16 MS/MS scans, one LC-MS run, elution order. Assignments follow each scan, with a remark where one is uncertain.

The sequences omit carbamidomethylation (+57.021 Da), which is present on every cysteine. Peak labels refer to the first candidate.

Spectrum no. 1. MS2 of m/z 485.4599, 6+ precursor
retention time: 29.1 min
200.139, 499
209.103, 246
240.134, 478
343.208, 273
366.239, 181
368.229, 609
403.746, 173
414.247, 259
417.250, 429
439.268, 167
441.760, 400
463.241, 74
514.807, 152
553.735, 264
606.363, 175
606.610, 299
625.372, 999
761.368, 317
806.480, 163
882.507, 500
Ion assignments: 343.208 is y3, 414.247 is y4, 882.507 is y9, 441.760 is y9++, 625.372 is y13++, 417.250 is y13+++, 200.139 is internal-AK, 240.134 is internal-PAA, 368.229 is internal-AAKP, 439.268 is internal-PAAKA
Call: AAAAAKPAAKPAAKAPAAKPAAKPAATKAPAR as its M+2 isotope (prob. 60%)

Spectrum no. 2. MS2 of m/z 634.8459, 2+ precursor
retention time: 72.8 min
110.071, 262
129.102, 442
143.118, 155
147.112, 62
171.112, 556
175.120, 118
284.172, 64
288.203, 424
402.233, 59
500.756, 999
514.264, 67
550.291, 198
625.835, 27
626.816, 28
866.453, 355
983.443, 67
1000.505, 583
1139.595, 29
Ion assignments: 147.112 is y1, 284.172 is y2, 866.453 is y7, 1139.595 is y10, 402.233 is b4, 129.102 is y1-H2O, 625.835 is p-NH3++, 110.071 is Imm-H
Call: KSSVPEGLWHK as its M+1 isotope (prob. 85%)
Modified residues: none
Calculated monoisotopic mass: 1266.6721 Da
Organism: Pseudomonas putida

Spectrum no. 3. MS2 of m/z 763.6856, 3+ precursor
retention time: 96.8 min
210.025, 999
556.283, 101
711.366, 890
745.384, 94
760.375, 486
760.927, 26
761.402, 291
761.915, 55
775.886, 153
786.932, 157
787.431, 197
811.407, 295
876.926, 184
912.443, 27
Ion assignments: 556.283 is y11++, 711.366 is y15++, 775.886 is y16++, 811.407 is y17++, 876.926 is y18++, 912.443 is y19++
Call: DSFDAMAEPAAAPPSGGGRAEQR as its M+1 isotope (prob. 90%)
Modified residues: none
Calculated monoisotopic mass: 2287.0288 Da
Organism: Pseudomonas putida

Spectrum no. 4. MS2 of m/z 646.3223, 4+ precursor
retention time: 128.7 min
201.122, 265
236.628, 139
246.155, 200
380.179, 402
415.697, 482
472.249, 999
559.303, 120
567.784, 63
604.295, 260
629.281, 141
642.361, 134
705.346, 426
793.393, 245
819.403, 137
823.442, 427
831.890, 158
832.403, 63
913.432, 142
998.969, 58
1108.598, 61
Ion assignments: 246.155 is y2, 472.249 is y4, 236.628 is y4++, 642.361 is y6, 819.403 is y15++, 380.179 is b7++, 415.697 is b8++
Call: AHEHGVQALALTDHDTLEGLPEAR as its M+2 isotope (prob. 85%)
Modified residues: none
Calculated monoisotopic mass: 2579.2728 Da
Organism: Pseudomonas putida

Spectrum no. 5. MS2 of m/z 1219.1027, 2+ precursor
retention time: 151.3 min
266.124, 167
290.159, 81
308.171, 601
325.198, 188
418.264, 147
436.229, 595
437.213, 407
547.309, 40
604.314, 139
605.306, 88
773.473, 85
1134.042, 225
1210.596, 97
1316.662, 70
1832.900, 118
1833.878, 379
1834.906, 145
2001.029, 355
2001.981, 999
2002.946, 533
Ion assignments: 418.264 is y4, 547.309 is y5, 773.473 is y7, 1316.662 is y13, 1833.878 is y18, 2001.981 is y20, 1134.042 is y22++, 308.171 is b3, 436.229 is b4, 604.314 is b6, 290.159 is b3-H2O, 1210.596 is p-NH3++, 266.124 is internal-HQ
Call: GIHQPAPSFADQAGGN[+0.9840]DLLETGIK (prob. 55%); or GIHQPAPSFADQ[+0.9840]AGGNDLLETGIK (prob. 35%)
Organism: Pseudomonas putida

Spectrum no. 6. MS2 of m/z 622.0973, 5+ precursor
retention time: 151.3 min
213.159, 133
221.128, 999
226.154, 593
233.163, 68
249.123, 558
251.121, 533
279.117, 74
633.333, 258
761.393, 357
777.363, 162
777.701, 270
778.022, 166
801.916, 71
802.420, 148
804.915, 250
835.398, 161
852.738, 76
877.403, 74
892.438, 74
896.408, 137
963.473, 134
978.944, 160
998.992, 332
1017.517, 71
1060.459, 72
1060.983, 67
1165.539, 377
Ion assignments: 633.333 is y5, 835.398 is y15++, 978.944 is y18++, 1060.459 is y19++, 1165.539 is y21++, 777.363 is y21+++, 777.701 is y21+++ M+1
Call: TATFMPKPLYGDN[+0.9840]GSGMHVHMSIWKDGK (prob. 40%); or TATFMPKPLYGDN[+0.9840]GSGMHVHMSLWKDGK (prob. 15%)

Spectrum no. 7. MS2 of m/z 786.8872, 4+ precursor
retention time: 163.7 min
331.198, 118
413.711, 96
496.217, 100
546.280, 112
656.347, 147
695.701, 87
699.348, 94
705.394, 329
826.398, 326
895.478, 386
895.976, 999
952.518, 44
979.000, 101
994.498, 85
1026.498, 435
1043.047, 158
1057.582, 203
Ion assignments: 331.198 is y3, 826.398 is y7, 413.711 is y7++, 994.498 is y9, 546.280 is y10++, 1026.498 is b18++, 496.217 is internal-PPWD
Call: KGPYLFYDAQASDRPVNEPPAPPWDPSK as its M+2 isotope (prob. 60%)

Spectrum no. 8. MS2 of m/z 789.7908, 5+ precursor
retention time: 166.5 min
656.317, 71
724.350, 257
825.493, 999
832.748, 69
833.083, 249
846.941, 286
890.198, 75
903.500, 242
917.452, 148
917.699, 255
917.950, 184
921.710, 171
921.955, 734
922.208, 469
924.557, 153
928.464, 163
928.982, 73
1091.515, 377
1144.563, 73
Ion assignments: 903.500 is y7, 846.941 is y14++, 928.464 is y15++, 1144.563 is y19++, 832.748 is y21+++, 724.350 is b12++, 833.083 is y21+++ M+1
Call: MKQTQYVAREPDAHGFIDYPQQEHAVWNTLITR as its M+2 isotope (prob. 55%)

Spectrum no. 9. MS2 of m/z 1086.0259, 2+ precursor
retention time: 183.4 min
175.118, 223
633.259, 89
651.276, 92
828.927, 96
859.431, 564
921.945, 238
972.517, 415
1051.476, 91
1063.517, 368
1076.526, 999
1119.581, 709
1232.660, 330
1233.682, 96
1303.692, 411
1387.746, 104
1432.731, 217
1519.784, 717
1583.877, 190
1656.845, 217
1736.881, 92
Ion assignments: 175.118 is y1, 859.431 is y7, 972.517 is y8, 1119.581 is y9, 1232.660 is y10, 1303.692 is y11, 1432.731 is y12, 1519.784 is y13, 1656.845 is y14, 828.927 is y14++, 921.945 is y16++, 651.276 is b6, 1051.476 is b10, 633.259 is b6-H2O, 1076.526 is p-H2O++
Call: TPEGEHSEALFLTSSYVFR as its M+1 isotope (prob. 90%); or SPEAEHSEALFLTSSYVFR as its M+1 isotope (prob. 10%)
Modified residues: none
Calculated monoisotopic mass: 2169.0378 Da
Organism: Pseudomonas putida

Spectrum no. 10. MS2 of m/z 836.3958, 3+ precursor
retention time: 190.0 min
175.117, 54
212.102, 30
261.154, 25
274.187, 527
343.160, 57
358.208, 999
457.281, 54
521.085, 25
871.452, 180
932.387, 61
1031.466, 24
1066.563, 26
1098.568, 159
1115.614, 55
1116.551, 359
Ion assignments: 261.154 is y2, 358.208 is y3, 457.281 is y4, 871.452 is y8, 1098.568 is y11, 932.387 is b9, 1031.466 is b10, 212.102 is internal-PN
Call: EAVASGCWAVASSMGGIGEDIVPNK as its M+2 isotope (prob. 90%)
Modified residues: only the fixed ones
Calculated monoisotopic mass: 2504.1676 Da
Organism: Pseudomonas putida

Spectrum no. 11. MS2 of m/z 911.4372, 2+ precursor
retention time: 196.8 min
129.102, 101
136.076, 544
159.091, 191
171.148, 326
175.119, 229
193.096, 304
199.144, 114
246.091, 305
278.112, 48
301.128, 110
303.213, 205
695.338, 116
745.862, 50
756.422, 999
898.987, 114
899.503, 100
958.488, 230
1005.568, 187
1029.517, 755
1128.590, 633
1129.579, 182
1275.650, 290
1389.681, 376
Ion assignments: 175.119 is y1, 756.422 is y6, 958.488 is y8, 1029.517 is y9, 1128.590 is y10, 1275.650 is y11, 1389.681 is y12, 246.091 is b2, 301.128 is internal-NW, 159.091 is Imm-W
Call: MNWNFVASDPELIER as its M+1 isotope (prob. 99%)
Modified residues: none
Calculated monoisotopic mass: 1819.8563 Da
Organism: Pseudomonas putida

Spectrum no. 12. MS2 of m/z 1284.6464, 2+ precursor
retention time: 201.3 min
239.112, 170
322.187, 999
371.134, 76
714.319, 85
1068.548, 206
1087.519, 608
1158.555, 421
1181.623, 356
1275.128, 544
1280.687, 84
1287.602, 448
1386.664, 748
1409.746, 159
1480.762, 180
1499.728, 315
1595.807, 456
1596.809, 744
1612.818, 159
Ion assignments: 322.187 is y2, 1087.519 is y9, 1158.555 is y10, 1287.602 is y11, 1386.664 is y12, 1499.728 is y13, 1612.818 is y14, 239.112 is b2, 714.319 is b7, 1068.548 is b10, 1181.623 is b11, 1280.687 is b12, 1409.746 is b13, 1480.762 is b14, 1595.807 is y14-NH3, 1275.128 is p-H2O++, 1596.809 is y14-NH3 M+1
Call: HTGVGFDQLLIVEAPNNPEVDFR as its M+1 isotope (prob. 90%)
Modified residues: none
Calculated monoisotopic mass: 2566.2816 Da
Organism: Pseudomonas putida

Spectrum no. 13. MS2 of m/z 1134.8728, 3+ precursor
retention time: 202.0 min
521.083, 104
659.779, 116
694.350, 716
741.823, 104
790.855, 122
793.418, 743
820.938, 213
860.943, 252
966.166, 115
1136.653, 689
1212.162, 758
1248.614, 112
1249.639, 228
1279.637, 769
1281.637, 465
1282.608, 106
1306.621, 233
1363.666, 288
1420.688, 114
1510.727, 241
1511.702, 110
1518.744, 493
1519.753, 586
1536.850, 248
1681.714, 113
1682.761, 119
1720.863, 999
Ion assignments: 694.350 is y6, 793.418 is y7, 1248.614 is y11, 1363.666 is y12, 1510.727 is y13, 1720.863 is y15, 860.943 is y15++, 659.779 is b11++, 790.855 is b13++, 1681.714 is b14
Call: CKSGDHYWVNAYVTPIFDNNQVVGFESVR as its M+1 isotope (prob. 90%)
Modified residues: only the fixed ones
Calculated monoisotopic mass: 3400.5935 Da
Organism: Pseudomonas putida

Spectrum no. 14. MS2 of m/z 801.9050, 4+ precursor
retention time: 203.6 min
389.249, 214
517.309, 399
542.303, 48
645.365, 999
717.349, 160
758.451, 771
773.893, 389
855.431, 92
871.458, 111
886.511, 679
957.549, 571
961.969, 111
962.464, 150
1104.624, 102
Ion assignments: 389.249 is y3, 517.309 is y4, 645.365 is y5, 758.451 is y6, 886.511 is y7, 957.549 is y8, 1104.624 is y9, 871.458 is y15-NH3++
Call: GTPAMGAPDLTHPQAFIYGSSFAQLQQTIR as its M+1 isotope (prob. 60%)

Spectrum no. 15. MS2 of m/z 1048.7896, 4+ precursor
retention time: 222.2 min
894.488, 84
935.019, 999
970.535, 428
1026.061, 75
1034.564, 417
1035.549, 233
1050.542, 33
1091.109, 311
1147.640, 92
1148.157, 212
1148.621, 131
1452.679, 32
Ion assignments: 1050.542 is y10, 935.019 is y18++, 970.535 is y19++, 1034.564 is y20++, 1091.109 is y21++, 1147.640 is y22++, 894.488 is b8, 1026.061 is y20-NH3++
Call: AWPQLGQIDASDDDSGQLLLQAPGQAPLRVPVPPADDALR as its M+1 isotope (prob. 50%)

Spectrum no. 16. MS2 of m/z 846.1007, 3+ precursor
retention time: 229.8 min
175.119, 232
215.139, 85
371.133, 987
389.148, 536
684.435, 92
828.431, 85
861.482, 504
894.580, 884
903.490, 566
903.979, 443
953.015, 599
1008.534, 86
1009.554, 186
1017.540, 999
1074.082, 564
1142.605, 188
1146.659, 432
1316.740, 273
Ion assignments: 175.119 is y1, 684.435 is y6, 894.580 is y8, 1146.659 is y10, 903.490 is y16++, 953.015 is y17++, 1017.540 is y18++, 1074.082 is y19++, 389.148 is b3, 1008.534 is y18-H2O++, 371.133 is b3-H2O, 215.139 is internal-LT
Call: DSWLEVCETVGLHDPLPLTVVR as its M+1 isotope (prob. 90%)
Modified residues: only the fixed ones
Calculated monoisotopic mass: 2534.2839 Da
Organism: Pseudomonas putida

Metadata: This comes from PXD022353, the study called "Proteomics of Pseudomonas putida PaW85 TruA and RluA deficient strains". This one is from Pseudomonas putida KT2440. Recorded for this sample: strain: PaW85 (KT2440 isogenic); material: whole cells; genotype: wild type; medium: M9 glucose + casamino acids; time: mid-log phase. Protease used: trypsin. The peptides were measured on LTQ Orbitrap XL.